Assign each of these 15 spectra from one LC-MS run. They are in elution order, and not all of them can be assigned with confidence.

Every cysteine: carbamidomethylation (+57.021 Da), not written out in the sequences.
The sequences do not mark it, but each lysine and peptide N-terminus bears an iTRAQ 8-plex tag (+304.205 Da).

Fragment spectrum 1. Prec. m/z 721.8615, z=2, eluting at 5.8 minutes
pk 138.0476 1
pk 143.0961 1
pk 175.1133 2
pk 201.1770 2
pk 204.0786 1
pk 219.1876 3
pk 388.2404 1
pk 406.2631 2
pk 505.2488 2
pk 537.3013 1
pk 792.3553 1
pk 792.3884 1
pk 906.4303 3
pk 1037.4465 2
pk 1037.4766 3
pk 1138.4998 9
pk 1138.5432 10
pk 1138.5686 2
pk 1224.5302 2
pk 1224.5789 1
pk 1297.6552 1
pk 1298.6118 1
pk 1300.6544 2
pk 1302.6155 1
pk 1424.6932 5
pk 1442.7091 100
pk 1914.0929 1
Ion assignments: 505.2488 [y(4)], 792.3553 [y(7) +ASE], 1037.4465 [y(9) +MN], 406.2631 [b(1) +T], 537.3013 [b(2) +M], 792.3884 [b(5)-NH3]
Match: TMNASECVAR [good, 90%]
Formula: C50[13C]7H99N18[15N]O20S2
Mass error: +8.6 ppm

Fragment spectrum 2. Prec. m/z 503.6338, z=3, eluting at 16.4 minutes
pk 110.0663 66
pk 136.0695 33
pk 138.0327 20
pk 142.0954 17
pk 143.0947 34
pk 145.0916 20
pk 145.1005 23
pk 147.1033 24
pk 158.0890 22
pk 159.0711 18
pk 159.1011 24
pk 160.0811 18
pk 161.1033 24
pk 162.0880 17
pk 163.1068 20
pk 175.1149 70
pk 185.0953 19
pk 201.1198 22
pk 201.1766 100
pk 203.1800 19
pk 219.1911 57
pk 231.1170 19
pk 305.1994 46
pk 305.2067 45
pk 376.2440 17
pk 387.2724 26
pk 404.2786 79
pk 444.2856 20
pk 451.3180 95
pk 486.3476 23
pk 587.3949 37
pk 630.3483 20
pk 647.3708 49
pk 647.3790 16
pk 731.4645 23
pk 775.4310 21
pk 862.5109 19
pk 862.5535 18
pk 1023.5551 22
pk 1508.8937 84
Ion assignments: 387.2724 [y(3) +LVR], 486.3476 [y(4) +V], 587.3949 [y(5) +T], 862.5109 [y(7) +QF], 647.3790 [b(3) +RAD], 775.4310 [b(4) +Q], 1023.5551 [b(6) +FT], 630.3483 [b(3)-NH3], 1508.8937 [precursor]
Match: RADQFTVLVR [good, 90%]
Formula: C60[13C]7H113N20[15N]O18
Mass error: +1.2 ppm

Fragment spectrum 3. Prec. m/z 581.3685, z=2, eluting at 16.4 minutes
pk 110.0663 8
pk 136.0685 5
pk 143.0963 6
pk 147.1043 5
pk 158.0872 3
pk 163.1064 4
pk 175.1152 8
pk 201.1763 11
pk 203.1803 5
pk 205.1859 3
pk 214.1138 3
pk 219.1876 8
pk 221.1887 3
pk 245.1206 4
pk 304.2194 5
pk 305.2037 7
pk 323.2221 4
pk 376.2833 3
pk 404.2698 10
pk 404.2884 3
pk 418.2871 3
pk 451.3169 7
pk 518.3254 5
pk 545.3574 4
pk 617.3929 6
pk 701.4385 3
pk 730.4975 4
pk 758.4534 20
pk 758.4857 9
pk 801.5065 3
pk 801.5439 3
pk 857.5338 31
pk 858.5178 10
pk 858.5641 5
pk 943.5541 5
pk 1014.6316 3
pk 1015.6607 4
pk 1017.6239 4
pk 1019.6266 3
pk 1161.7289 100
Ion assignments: 701.4385 [y(7)], 758.4534 [y(8) +G], 404.2884 [b(1) +V], 518.3254 [b(3) +GG], 617.3929 [b(4) +V], 801.5065 [b(6) +LA], 245.1206 [y(2)-NH3], 376.2833 [a(1)], 1161.7289 [precursor]
Match: VGGVLAVSR [good, 90%]
Formula: C44[13C]7H92N15[15N]O14
Mass error: +3.5 ppm

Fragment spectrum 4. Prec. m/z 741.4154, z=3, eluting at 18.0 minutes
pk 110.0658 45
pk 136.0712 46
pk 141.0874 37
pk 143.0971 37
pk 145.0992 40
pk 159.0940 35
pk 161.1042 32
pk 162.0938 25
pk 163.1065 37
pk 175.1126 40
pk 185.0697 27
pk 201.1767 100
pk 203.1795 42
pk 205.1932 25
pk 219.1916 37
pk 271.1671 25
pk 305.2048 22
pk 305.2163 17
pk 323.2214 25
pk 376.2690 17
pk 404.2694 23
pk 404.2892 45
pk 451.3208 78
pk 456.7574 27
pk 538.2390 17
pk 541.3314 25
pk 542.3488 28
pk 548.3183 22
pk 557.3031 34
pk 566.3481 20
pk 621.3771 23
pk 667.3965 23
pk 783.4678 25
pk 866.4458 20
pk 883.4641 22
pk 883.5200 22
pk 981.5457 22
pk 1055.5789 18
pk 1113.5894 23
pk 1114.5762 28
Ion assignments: 451.3208 [y(1) +K], 566.3481 [y(2) +D], 667.3965 [y(3) +T], 883.4641 [y(5) +DT], 541.3314 [b(2) +VH], 783.4678 [b(4) +LE], 456.7574 [b(5)^2 +E], 1113.5894 [b(7) +SN], 557.3031 [b(7)^2], 866.4458 [y(5)-NH3], 981.5457 [b(6)-H2O], 305.2163 [tag ion]
Match: VHLEESNIIDTTDK [firm, 99%]
Formula: C82[13C]14H160N24[15N]2O33
Mass error: +8.6 ppm

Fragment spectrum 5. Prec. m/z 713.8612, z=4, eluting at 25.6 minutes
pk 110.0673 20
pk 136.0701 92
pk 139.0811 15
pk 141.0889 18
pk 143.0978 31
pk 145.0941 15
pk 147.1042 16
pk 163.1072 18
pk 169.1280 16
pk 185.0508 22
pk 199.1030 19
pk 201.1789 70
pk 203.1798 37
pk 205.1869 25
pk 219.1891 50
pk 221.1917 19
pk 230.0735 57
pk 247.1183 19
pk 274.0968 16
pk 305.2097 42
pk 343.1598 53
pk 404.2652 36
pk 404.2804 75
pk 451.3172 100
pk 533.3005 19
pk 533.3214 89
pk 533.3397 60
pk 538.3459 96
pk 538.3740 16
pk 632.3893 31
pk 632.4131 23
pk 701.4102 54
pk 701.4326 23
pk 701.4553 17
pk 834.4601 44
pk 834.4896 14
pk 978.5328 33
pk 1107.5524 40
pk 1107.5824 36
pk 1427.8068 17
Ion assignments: 451.3172 [y(1) +K], 538.3459 [y(2) +S], 701.4102 [y(3) +Y], 404.2804 [b(1) +V], 533.3214 [b(2) +E], 632.3893 [b(3) +V], 1107.5524 [b(8)], 305.2097 [tag ion]
Match: VEVSDSGELNNLMDSEQYSK [good, 90%]
Formula: C106[13C]14H194N30[15N]2O45S
Mass error: +5.3 ppm

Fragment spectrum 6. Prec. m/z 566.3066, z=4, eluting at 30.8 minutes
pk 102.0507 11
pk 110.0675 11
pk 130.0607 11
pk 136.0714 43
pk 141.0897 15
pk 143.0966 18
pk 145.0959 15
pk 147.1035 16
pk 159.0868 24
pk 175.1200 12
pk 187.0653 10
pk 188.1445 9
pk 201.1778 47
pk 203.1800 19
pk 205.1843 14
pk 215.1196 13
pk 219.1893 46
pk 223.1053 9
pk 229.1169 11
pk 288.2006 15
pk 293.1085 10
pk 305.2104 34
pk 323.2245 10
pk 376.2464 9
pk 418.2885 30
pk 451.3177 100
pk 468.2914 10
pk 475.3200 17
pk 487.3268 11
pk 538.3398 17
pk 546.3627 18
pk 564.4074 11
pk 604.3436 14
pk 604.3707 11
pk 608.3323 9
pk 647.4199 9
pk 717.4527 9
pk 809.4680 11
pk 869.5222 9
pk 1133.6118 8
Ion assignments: 451.3177 [y(1) +K], 809.4680 [y(5)], 418.2885 [b(1) +L], 475.3200 [b(2) +G], 604.3707 [b(3) +E], 717.4527 [b(4) +L]
Match: LGELDSYEIEGAETK [good, 90%]
Formula: C85[13C]14H160N22[15N]2O35
Mass error: +3.7 ppm

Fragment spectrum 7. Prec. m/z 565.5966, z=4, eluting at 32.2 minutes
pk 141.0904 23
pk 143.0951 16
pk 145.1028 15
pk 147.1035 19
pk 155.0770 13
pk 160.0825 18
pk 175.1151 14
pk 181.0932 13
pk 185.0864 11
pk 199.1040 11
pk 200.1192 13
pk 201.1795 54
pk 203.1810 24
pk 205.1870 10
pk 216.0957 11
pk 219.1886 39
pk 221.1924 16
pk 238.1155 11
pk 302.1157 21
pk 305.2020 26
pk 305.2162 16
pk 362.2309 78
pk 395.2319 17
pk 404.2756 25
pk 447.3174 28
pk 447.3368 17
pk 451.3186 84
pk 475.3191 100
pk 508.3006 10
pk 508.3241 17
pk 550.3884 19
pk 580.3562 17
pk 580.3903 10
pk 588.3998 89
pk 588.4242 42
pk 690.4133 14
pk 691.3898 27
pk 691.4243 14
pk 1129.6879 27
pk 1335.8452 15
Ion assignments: 451.3186 [y(1) +K], 580.3562 [y(2) +E], 362.2309 [b(1) +G], 475.3191 [b(2) +L], 588.3998 [b(3) +L], 690.4133 [y(3)-H2O], 691.3898 [y(3)-NH3], 447.3174 [a(2)], 216.0957 [SQ internal]
Match: GLLPPTVISQQLQEK [good, 90%]
Formula: C88[13C]14H175N25[15N]2O29
Mass error: +5.0 ppm

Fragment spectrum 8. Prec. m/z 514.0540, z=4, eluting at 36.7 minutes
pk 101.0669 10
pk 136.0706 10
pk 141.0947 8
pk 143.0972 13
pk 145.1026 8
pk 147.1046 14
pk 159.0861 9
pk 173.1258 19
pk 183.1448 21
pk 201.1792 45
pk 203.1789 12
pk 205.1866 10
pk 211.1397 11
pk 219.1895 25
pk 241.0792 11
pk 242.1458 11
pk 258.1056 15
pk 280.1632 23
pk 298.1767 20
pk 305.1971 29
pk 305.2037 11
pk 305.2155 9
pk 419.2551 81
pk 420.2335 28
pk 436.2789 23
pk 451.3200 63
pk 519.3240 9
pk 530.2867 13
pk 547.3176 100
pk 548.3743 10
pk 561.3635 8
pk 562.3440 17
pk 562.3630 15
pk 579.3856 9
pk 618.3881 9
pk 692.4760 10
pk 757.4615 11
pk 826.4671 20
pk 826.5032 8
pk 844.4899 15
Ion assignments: 451.3200 [y(1) +K], 579.3856 [y(2) +Q], 692.4760 [y(3) +L], 419.2551 [b(1) +N], 547.3176 [b(2) +Q], 757.4615 [b(4) +PL], 844.4899 [b(5) +S], 562.3440 [y(2)-NH3], 530.2867 [b(2)-NH3], 826.4671 [b(5)-H2O], 519.3240 [a(2)], 298.1767 [PLS internal], 305.2155 [tag ion]
Match: NQPLSIQEFLQK [firm, 99%]
Formula: C79[13C]14H153N23[15N]2O26
Mass error: +1.9 ppm

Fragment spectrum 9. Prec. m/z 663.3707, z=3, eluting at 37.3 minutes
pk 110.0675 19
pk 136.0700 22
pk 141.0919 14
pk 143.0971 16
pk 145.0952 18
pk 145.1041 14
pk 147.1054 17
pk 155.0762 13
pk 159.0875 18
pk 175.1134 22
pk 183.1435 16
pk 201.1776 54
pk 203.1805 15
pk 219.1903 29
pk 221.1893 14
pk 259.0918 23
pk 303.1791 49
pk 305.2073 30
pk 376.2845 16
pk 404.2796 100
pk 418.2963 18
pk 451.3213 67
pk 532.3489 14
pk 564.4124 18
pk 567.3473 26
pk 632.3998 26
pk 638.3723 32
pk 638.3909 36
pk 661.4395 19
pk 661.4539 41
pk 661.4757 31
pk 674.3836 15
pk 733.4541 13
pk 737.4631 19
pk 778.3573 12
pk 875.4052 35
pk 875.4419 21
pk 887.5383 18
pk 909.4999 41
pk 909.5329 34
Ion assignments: 303.1791 [y(2) +QR], 778.3573 [y(6)], 875.4052 [y(7) +P], 404.2796 [b(1) +V], 632.3998 [b(3) +ID], 733.4541 [b(4) +T], 887.5383 [b(6) +PG], 376.2845 [a(1)]
Match: VIDTPGLLPSWSDQR [good, 90%]
Formula: C82[13C]7H142N23[15N]O27
Mass error: +11.1 ppm

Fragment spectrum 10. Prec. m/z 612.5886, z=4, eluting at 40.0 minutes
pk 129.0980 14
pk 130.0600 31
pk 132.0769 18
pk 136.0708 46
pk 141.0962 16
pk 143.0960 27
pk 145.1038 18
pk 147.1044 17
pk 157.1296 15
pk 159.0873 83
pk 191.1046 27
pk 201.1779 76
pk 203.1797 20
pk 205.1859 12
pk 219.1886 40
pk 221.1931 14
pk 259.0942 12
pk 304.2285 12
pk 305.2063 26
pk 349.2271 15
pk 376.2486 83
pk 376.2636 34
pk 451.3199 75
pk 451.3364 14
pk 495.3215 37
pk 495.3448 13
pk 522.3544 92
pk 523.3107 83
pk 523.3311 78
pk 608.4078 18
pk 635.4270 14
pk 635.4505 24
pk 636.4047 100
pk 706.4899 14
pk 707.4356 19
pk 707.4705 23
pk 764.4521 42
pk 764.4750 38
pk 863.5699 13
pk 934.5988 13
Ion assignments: 451.3199 [y(1) +K], 522.3544 [y(2) +A], 635.4505 [y(3) +I], 706.4899 [y(4) +A], 376.2486 [b(1) +A], 523.3107 [b(2) +F], 636.4047 [b(3) +I], 707.4356 [b(4) +A], 764.4521 [b(5) +G], 495.3215 [a(2)], 608.4078 [a(3)]
Match: AFIAGVADDNGYGWAIAK [firm, 99%]
Formula: C99[13C]14H171N27[15N]2O31
Mass error: +6.0 ppm

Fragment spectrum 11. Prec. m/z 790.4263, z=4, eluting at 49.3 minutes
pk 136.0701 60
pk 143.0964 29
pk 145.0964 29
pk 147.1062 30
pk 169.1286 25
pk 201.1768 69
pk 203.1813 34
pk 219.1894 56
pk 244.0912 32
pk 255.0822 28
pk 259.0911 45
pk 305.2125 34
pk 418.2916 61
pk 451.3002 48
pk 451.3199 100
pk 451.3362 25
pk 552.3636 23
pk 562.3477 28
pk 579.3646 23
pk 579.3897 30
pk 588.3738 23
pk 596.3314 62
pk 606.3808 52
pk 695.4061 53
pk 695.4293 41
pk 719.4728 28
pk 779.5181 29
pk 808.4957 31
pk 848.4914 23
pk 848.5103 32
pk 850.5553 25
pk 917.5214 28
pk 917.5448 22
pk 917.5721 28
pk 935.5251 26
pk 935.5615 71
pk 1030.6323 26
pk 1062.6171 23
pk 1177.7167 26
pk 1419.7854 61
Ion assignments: 451.3199 [y(1) +K], 552.3636 [y(2) +T], 596.3314 [b(3) +SFG], 695.4061 [b(4) +V], 808.4957 [b(5) +I], 305.2125 [tag ion]
Match: SFGVIANSFYELEPVYADHYTK [tentative, 60%]

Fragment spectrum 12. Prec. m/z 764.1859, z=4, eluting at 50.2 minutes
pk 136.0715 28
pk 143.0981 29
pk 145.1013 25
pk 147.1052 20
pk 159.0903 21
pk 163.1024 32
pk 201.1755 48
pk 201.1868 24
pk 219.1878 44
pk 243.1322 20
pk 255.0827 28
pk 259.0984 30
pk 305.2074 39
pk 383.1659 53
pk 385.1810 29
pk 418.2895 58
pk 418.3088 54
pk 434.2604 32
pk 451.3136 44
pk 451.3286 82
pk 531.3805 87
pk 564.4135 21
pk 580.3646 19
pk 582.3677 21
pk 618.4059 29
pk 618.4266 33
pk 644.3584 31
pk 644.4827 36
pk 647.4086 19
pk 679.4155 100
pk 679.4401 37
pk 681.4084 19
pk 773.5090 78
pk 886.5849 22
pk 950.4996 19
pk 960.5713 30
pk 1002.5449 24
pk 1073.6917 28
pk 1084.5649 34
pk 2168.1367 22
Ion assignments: 2168.1367 [y(18)], 1084.5649 [y(18)^2], 418.2895 [b(1) +I], 531.3805 [b(2) +I], 773.5090 [b(4) +LE], 886.5849 [b(5) +L]
Match: IILELPAGMLDDDKGDFVGTAVR [tentative, 60%]

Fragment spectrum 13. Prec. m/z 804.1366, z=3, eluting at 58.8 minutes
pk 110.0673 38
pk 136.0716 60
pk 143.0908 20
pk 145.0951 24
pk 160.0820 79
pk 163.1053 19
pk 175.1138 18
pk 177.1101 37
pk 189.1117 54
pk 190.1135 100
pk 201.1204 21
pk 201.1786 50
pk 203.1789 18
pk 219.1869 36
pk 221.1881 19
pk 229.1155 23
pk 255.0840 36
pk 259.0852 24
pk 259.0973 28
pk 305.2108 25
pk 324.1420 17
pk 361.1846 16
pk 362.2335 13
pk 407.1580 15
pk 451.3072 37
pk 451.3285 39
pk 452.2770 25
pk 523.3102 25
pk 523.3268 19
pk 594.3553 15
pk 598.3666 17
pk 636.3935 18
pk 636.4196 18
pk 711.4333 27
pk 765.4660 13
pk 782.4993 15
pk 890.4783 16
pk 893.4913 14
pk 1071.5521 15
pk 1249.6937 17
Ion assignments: 451.3072 [y(1) +K], 782.4993 [y(4) +ALF], 452.2770 [b(1) +F], 523.3102 [b(2) +A], 636.3935 [b(3) +I], 893.4913 [b(5) +QE], 765.4660 [y(4)-NH3], 110.0673 [Imm-H], 305.2108 [tag ion]
Match: FAIQELENLEHALFK [good, 90%]
Formula: C98[13C]14H176N26[15N]2O30
Mass error: +15.0 ppm

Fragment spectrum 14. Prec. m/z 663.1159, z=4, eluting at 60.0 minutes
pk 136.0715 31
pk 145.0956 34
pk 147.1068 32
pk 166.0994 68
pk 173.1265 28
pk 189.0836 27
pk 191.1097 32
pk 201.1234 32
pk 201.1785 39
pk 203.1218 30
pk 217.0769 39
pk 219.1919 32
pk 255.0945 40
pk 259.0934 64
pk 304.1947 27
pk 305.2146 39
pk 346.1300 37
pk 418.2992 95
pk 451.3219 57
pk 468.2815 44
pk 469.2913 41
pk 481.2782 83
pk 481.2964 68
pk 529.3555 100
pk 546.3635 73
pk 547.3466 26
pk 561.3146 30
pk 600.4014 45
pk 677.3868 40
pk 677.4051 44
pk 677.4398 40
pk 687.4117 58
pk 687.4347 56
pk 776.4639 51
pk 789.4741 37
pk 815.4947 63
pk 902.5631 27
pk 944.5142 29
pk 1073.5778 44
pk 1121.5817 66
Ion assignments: 529.3555 [y(5)], 687.4117 [y(7) +SA], 944.5142 [y(9) +EQ], 1073.5778 [y(10) +E], 418.2992 [b(1) +I], 546.3635 [b(2) +Q], 677.3868 [b(3) +M], 776.4639 [b(4) +V], 1121.5817 [b(7) +SEE], 305.2146 [tag ion]
Match: IQMVSEEIAASLEEQSAGALLR [good, 90%]
Formula: C106[13C]7H193N30[15N]O39S
Mass error: +13.1 ppm

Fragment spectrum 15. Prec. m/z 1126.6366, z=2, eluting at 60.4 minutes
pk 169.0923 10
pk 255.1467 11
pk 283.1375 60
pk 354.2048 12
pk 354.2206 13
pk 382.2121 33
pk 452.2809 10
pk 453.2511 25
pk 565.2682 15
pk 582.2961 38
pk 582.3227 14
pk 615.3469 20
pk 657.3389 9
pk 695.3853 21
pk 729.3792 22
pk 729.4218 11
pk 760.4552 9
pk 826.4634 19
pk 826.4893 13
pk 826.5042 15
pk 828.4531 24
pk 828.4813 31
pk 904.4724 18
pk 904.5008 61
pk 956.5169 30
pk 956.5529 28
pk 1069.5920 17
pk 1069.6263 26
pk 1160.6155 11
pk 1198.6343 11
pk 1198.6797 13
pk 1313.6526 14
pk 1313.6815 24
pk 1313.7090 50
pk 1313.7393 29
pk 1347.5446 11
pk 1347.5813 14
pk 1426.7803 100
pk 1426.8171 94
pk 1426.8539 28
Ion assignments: 729.4218 [y(7)], 826.4634 [y(8) +P], 452.2809 [b(1) +F], 615.3469 [b(2) +Y], 729.3792 [b(3) +N], 828.4531 [b(4) +V], 956.5169 [b(5) +Q], 1069.5920 [b(6) +I], 1198.6343 [b(7) +E], 1313.6815 [b(8) +D], 1426.7803 [b(9) +L], 283.1375 [PAN internal]
Match: FYNVQIEDLPANVAELL [firm, 99%]
Formula: C97[13C]7H162N23[15N]O31
Mass error: +24.1 ppm

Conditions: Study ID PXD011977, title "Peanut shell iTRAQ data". The origin of the sample is Arachis hypogaea. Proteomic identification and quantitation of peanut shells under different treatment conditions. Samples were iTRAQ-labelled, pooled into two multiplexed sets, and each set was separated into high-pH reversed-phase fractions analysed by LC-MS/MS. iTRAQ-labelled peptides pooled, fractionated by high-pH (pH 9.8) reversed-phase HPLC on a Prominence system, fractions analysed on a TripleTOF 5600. Sample conditions: run type: fraction series; material: shell; extract: high-pH reversed-phase peptide fraction; itraq channels: mixed treatment conditions. Proteins were cut into peptides with trypsin. Instrument: TripleTOF 5600.